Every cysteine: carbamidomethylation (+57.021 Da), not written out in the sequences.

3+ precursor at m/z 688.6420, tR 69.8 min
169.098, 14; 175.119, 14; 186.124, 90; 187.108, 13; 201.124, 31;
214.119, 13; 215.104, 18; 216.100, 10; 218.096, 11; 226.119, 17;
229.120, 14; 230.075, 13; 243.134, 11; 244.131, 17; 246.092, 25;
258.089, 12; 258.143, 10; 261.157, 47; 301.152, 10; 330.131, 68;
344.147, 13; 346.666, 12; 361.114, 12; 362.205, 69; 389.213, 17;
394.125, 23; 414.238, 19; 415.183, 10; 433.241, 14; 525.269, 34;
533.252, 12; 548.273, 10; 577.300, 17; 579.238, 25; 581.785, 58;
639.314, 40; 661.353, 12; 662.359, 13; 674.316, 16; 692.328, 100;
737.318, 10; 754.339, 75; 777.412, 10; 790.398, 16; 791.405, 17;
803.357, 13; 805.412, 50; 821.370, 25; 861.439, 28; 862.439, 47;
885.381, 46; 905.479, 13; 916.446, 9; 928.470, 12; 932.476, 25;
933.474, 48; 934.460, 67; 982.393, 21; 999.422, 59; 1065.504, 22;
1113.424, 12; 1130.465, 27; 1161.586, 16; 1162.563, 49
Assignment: IGKDYDIEMNMDNYTNK - confident
PTMs: none
Monoisotopic mass: 2062.8976 Da
Precursor mass error: +3.2 ppm
Measured neutral mass: 2062.904 Da
Order not fixed by the main ion series: I1-D4, N16-K17
What each peak is:
261.16 y_2+
362.21 y_3+
525.27 y_4+
639.31 y_5+
754.34 y_6+
885.38 y_7+
999.42 y_8+
1130.47 y_9+
414.24 b_4+
577.30 b_5+
692.33 b_6+
346.67 b_6++
805.41 b_7+
934.46 b_8+
1065.50 b_9+
533.25 b_9++
244.13 y_2-NH3+
737.32 y_6-NH3+
982.39 y_8-NH3+
674.32 b_6-H2O+
916.45 b_8-H2O+
777.41 a_7+
186.12 internal GK
201.12 internal DI-CO
216.10 internal TN
218.10 internal MN-CO
229.12 internal DI
243.13 internal IE
246.09 internal MN
301.15 internal GKD
394.13 internal DYD
Probably co-isolated: VDDLAAELDASQK (2+, m/z 687.84): b_2+ 215.10, b_3+ 330.13, y_4+ 433.24, y_5+ 548.27, y_6+ 661.35, y_7+ 790.40, y_8+ 861.44, y_9+ 932.48

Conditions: The analysed material came from Bombyx mori. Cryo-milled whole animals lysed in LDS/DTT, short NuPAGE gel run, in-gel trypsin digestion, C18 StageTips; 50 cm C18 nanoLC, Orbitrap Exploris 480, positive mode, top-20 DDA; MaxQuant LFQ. The sample: material: whole animal; time: pupa, day 3 post-pupation; stage: pupa. Protease: trypsin. Precursors were fragmented using HCD; instrument: Orbitrap Exploris 480.